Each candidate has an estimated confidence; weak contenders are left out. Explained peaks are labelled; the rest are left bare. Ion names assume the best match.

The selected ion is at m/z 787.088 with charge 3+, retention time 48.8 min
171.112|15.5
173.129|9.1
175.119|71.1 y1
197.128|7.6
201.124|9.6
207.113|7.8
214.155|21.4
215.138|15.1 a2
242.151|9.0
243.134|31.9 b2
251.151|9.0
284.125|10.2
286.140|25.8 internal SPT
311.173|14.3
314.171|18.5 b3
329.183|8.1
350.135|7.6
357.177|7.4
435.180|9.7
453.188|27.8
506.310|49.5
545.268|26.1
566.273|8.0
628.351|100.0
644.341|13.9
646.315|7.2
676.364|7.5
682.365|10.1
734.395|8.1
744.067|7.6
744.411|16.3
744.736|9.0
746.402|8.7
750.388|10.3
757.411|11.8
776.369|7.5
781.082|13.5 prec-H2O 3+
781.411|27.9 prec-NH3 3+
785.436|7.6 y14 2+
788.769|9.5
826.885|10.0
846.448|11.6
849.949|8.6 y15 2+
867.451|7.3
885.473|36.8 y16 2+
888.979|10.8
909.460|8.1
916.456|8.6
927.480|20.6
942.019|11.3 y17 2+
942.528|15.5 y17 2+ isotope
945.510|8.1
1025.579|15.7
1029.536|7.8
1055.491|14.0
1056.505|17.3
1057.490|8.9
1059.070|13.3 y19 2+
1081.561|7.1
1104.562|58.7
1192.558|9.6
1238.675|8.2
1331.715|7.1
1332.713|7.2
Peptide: LEAYIAESTEISPTRPVLVDR
Posterior probability: 0.90
Could also be: nothing close
Molecular formula: C104H171N27O35 | Theoretical neutral mass: 2358.2431 Da | Matched intensity: 29% | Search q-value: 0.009 | Source protein: Carbamoyl phosphate synthase large chain (carB, A0ABY6I2E7) | Protein positions: 737-757 | Measured neutral mass: 2358.242 Da | Order not shown by the fragments: L1-E2, S8-D20

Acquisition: Source species: Streptomyces peucetius subsp. caesius. For digestion, trypsin was used. Precursors were fragmented using HCD; instrument: Q Exactive HF.